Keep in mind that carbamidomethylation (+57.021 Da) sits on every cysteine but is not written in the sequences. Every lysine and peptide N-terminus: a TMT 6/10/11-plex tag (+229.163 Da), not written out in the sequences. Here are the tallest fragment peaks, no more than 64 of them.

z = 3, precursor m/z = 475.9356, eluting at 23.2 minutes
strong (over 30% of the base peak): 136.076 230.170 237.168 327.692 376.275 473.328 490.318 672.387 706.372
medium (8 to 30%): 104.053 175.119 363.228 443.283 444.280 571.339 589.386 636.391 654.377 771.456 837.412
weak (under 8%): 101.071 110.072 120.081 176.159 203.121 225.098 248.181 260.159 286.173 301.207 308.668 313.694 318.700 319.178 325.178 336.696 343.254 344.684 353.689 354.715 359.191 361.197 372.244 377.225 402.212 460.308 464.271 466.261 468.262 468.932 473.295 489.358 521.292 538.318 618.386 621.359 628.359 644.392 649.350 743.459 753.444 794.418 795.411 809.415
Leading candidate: AYGQGMVNK (confidence 99%)
Precursor mass error: -0.1 ppm | Intensity explained: 39% | Organism: Oceanidesulfovibrio marinus
Peak identities: 101.071: immonium Q; 104.053: immonium M; 136.076: immonium Y; 230.170: intact tag; 301.207: b(1); 376.275: y(1); 464.271: b(2); 473.295: y(2)-17; 490.318: y(2); 521.292: b(3); 589.386: y(3); 621.359: a(4); 649.350: b(4); 706.372: b(5); 809.415: a(6); 837.412: b(6)

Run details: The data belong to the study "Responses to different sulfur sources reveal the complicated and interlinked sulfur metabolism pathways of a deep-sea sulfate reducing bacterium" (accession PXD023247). The sample was prepared from Oceanidesulfovibrio marinus. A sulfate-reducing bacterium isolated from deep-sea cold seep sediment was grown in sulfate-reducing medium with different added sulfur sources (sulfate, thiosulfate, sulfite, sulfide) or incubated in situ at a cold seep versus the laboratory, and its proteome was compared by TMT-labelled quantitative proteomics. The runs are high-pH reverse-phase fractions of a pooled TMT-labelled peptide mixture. Conditions of this sample: run type: fraction series; strain: CS1; material: cells. Digest: trypsin. The instrument in this experiment was Q Exactive Plus; ions were fragmented by HCD.